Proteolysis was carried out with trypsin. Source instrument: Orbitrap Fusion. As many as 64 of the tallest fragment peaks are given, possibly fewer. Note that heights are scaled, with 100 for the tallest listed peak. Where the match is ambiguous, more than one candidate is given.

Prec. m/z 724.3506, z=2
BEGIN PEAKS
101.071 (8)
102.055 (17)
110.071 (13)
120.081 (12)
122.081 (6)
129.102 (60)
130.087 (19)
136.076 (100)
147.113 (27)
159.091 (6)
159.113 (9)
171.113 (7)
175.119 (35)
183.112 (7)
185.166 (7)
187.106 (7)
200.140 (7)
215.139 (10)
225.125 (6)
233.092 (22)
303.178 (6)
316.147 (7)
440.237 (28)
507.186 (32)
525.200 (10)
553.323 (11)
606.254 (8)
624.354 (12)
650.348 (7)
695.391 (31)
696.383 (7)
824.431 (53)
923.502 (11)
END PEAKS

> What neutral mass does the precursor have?
First m/z − 1.00728, then × 2: 1446.687 Da.

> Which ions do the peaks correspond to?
{"101.071": "imm(Q)", "102.055": "imm(E)", "110.071": "imm(H)", "136.076": "imm(Y)", "159.113": "internal SV-CO", "175.119": "y1+", "187.106": "internal SV", "303.178": "y2+", "316.147": "internal SVE", "440.237": "y3+", "507.186": "b4-H2O+", "525.200": "b4+", "553.323": "y4+", "606.254": "b5-H2O+", "624.354": "y5+", "695.391": "y6+", "824.431": "y7+", "923.502": "y8+"}

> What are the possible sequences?
1) (-17.03)-QYYSVEAAIHQR - 0.99

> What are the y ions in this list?
y1, y2, y3, y4, y5, y6, y7 and y8.